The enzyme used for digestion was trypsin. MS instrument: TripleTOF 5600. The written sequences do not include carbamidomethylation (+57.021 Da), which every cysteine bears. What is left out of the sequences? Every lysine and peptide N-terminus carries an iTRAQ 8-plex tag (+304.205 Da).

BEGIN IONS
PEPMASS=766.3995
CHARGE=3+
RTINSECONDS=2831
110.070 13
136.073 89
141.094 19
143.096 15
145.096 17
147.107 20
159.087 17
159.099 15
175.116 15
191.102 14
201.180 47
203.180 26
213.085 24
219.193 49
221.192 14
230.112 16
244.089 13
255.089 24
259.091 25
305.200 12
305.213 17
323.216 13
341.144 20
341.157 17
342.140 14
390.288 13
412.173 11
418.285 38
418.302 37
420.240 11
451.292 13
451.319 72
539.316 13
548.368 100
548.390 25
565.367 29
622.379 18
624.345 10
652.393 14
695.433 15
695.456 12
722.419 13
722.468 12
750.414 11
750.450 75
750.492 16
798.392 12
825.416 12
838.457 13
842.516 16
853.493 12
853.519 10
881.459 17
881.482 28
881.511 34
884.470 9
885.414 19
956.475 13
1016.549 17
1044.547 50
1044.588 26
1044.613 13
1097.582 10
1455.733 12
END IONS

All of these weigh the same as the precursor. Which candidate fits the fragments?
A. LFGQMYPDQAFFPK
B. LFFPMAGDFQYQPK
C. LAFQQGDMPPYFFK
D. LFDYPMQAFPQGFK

A

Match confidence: 0.99
Fragment assignments: 548.37 y2 | 136.07 imm. Y | 750.45 b4 | 451.32 y1 | 1044.55 b6 | 418.30 b1 | 565.37 b2 | 881.48 b5 | 341.14 internal PDQ | 622.38 b3 | 305.21 whole tag | 1016.55 a6 | 842.52 y4 | 695.43 y3 | 853.49 a5 | 1455.73 b10